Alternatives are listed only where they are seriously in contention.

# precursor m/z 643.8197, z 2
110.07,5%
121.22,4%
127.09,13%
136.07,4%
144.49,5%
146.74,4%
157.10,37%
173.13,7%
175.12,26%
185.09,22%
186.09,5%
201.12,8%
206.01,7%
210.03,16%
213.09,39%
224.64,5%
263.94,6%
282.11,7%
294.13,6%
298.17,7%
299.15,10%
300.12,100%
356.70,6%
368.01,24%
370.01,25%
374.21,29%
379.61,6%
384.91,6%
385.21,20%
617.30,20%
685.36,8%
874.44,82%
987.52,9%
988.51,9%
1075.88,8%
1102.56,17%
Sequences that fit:
1) SPDLGSIQDAQR [near certain]
Monoisotopic mass: 1285.6262 Da; Error: -1.1 ppm; Matched intensity: 66%; Bonds covered: 6 of 11; Stretches of unproven order: S1-P2, G5-I7, Q8-D9, A10-Q11
Peak assignments: {"b3": 300.12, "y8": 874.44, "int PD": 213.09, "a2": 157.10, "y3": 374.21, "y1": 175.12, "b2": 185.09, "y5": 617.30, "y10": 1102.56, "y9": 987.52, "int SI": 201.12, "b3-18": 282.11, "int SI-28": 173.13}

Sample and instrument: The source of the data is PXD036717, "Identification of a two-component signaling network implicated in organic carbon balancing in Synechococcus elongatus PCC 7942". Source organism: Synechococcus elongatus PCC 7942 = FACHB-805. Sample conditions: strain: PCC 7942; material: cells; genotype: sucrose export strain (CscB-SPS); extract: streptavidin-enriched biotinylated proteins; comparison: ManS-APEX2 bait versus parent strain without fusion. Proteolysis: trypsin. Spectrometer: Q Exactive. Multiply charged fragments may be listed at their singly charged m/z, since the data were charge-deconvoluted.